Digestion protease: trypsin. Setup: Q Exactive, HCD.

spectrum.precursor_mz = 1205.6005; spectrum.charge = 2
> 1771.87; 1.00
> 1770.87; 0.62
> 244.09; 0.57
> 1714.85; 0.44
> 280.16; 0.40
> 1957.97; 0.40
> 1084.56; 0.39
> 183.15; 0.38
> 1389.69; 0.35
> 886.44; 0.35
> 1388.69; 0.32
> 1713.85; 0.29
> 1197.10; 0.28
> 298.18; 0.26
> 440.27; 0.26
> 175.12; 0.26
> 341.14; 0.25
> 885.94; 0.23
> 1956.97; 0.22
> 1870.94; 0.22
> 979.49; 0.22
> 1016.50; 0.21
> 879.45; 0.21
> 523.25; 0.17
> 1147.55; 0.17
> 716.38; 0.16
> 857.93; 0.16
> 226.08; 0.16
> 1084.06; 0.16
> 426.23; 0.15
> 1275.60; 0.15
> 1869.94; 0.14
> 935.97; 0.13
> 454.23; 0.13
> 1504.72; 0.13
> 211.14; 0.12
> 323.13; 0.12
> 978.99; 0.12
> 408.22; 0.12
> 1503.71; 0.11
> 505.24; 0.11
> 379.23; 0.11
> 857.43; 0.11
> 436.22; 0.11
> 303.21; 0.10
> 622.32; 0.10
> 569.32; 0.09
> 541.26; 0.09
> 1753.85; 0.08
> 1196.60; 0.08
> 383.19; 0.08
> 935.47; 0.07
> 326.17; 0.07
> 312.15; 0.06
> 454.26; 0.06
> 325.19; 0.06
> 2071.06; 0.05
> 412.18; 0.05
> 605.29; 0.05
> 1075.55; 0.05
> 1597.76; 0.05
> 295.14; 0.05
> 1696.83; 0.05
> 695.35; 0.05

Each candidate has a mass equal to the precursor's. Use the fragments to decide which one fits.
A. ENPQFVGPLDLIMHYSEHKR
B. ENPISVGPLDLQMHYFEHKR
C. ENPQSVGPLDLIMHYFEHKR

Option B.

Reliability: firm, 99%
Annotation:
  175.12 y1
  183.15 int PI-CO
  211.14 int PI
  226.08 b2-H2O
  244.09 b2
  280.16 int PIS-H2O
  298.18 int PIS
  303.21 y2
  323.13 b3-H2O
  325.19 int NPI
  326.17 int PLD
  341.14 b3
  383.19 int GPLD
  426.23 a4
  436.22 b4-H2O
  440.27 y3
  454.23 b4
  454.26 int PISVG
  523.25 b5-H2O
  541.26 b5
  569.32 y4
  622.32 b6-H2O
  716.38 y5
  857.43 y13++
  857.93 y13++ 13C
  879.45 y6
  885.94 y14++
  886.44 y14++ 13C
  935.47 y15++
  935.97 y15++ 13C
  978.99 y16++
  979.49 y16++ 13C
  1016.50 y7
  1075.55 y18-NH3++
  1084.06 y18++
  1084.56 y18++ 13C
  1147.55 y8
  1196.60 precursor-H2O++
  1197.10 precursor-NH3++
  1275.60 y9
  1388.69 y10
  1389.69 y10 13C
  1503.71 y11
  1504.72 y11 13C
  1696.83 y13-NH3
  1713.85 y13
  1714.85 y13 13C
  1753.85 y14-NH3
  1770.87 y14
  1771.87 y14 13C
  1869.94 y15
  1870.94 y15 13C
  1956.97 y16
  1957.97 y16 13C